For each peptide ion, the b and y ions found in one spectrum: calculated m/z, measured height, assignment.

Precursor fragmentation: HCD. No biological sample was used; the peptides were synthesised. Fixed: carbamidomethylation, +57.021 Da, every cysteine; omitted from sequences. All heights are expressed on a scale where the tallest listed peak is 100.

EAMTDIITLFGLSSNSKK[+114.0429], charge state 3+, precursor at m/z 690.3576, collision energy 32
201.087 26 b2
261.156 24 y1
332.127 6 b3
382.698 4 y6(2+)
389.251 20 y2
439.241 2 y7(2+)
467.751 3 y8(2+)
476.283 21 y3
541.285 9 y9(2+)
548.202 7 b5
590.326 23 y4
597.828 5 y10(2+)
648.351 7 y11(2+)
661.286 12 b6
677.358 49 y5
704.893 7 y12(2+)
761.435 2 y13(2+)
764.390 100 y6
774.370 6 b7
818.949 2 y14(2+)
869.473 3 y15(2+)
875.418 10 b8
877.474 28 y7
934.495 98 y8
988.502 3 b9
1081.564 58 y9
1192.592 2 b11
1194.648 14 y10
1295.695 23 y11
1408.779 4 y12

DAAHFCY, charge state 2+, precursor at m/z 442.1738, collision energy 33
182.081 100 y1
187.071 37 b2
258.108 3 b3
342.112 17 y2
395.167 99 b4
489.180 10 y3
542.236 55 b5
626.239 10 y4
697.276 14 y5
702.266 18 b6
768.313 3 y6

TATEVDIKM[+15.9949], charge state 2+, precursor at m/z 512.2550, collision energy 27
166.053 25 y1
173.092 72 b2
274.140 14 b3
294.148 35 y2
311.167 1 y5(2+)
375.689 1 y6(2+)
403.182 11 b4
407.232 31 y3
426.213 31 y7(2+)
461.731 3 y8(2+)
502.251 4 b5
522.259 41 y4
617.278 5 b6
621.328 75 y5
730.362 2 b7
750.370 40 y6
851.418 100 y7
858.457 4 b8
922.455 8 y8

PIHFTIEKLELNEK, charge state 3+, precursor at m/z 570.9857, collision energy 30
147.113 100 y1
211.144 37 b2
348.203 14 b3
390.198 9 y3
437.256 15 y7(2+)
483.774 9 b8(2+)
495.271 14 b4
503.282 24 y4
558.319 9 y9(2+)
596.319 20 b5
608.843 9 y10(2+)
632.325 45 y5
682.377 47 y11(2+)
709.403 14 b6
718.401 16 b12(2+)
745.409 55 y6
750.906 91 y12(2+)
807.448 23 y13(2+)
838.446 20 b7
873.504 15 y7
1002.547 15 y8

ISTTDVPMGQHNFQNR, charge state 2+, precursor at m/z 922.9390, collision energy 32
175.119 4 y1
201.123 4 b2
289.162 2 y2
302.171 2 b3
500.739 3 y8(2+)
518.246 9 b5
564.289 6 y4
566.259 3 y9(2+)
614.786 37 y10(2+)
617.314 2 b6
664.320 10 y11(2+)
678.332 8 y5
772.357 2 y13(2+)
815.391 12 y6
822.881 2 y14(2+)
866.397 3 y15(2+)
943.449 4 y7
1000.471 12 y8
1131.511 5 y9
1228.564 100 y10
1327.632 7 y11
1442.659 4 y12
1543.707 2 y13

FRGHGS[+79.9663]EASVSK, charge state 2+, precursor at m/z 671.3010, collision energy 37
147.113 31 y1
234.145 100 y2
304.177 7 b2
333.213 17 y3
420.245 12 y4
461.682 9 b8(2+)
491.282 14 y5
498.257 9 b4
505.198 5 b9(2+)
555.279 9 b5

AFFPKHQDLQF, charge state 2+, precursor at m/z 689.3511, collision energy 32
166.086 46 y1
219.113 100 b2
294.145 15 y2
366.181 16 b3
486.240 38 b8(2+)
506.764 10 y8(2+)
580.298 9 y9(2+)
606.812 10 b10(2+)
787.373 20 y6
915.468 6 y7
971.473 23 b8
1012.521 52 y8
1159.589 15 y9

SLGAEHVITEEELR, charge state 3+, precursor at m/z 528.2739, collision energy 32
175.119 11 y1
201.123 25 b2
258.145 3 b3
288.203 13 y2
417.246 4 y3
546.288 11 y4
563.299 25 y9(2+)
595.283 3 b6
627.820 4 y10(2+)
663.338 3 y11(2+)
675.331 10 y5
691.849 100 y12(2+)
694.352 3 b7
748.391 3 y13(2+)
776.378 36 y6
807.436 1 b8
889.463 53 y7
988.531 26 y8
1125.590 3 y9

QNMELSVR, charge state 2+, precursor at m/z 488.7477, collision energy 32
175.119 26 y1
243.109 11 b2
274.187 12 y2
361.219 74 y3
367.697 2 y6(2+)
474.303 100 y4
603.346 72 y5
734.387 63 y6
848.429 19 y7

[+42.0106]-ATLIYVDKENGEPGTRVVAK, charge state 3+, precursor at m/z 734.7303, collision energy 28
147.113 8 y1
215.103 27 b2
218.150 7 y2
317.218 2 y3
328.187 73 b3
414.259 32 y8(2+)
441.271 32 b4
507.291 2 y10(2+)
564.312 3 y11(2+)
604.334 8 b5
623.819 1 b11(2+)
628.833 2 y12(2+)
692.881 14 y13(2+)
703.403 2 b6
730.457 3 y7
750.394 19 y14(2+)
799.928 30 y15(2+)
827.510 49 y8
881.460 100 y16(2+)
938.002 57 y17(2+)
956.552 2 y9
993.021 3 b18(2+)
994.544 9 y18(2+)
1013.574 4 y10
1028.539 3 b19(2+)
1045.068 2 y19(2+)
1075.567 3 b9
1127.617 5 y11
1256.659 3 y12
1499.781 2 y14

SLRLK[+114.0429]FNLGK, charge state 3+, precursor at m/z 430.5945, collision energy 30
147.113 21 y1
179.116 10 b3(2+)
201.123 13 b2
204.134 69 y2
289.668 3 y5(2+)
317.218 45 y3
356.727 9 b5(2+)
357.224 33 b3
410.737 3 y6(2+)
430.261 8 b6(2+)
431.261 41 y4
467.279 3 y7(2+)
470.309 16 b4
543.825 3 b8(2+)
545.330 100 y8(2+)
578.330 71 y5
601.872 35 y9(2+)
712.446 14 b5
820.468 7 y6
859.515 8 b6
933.552 4 y7
973.558 5 b7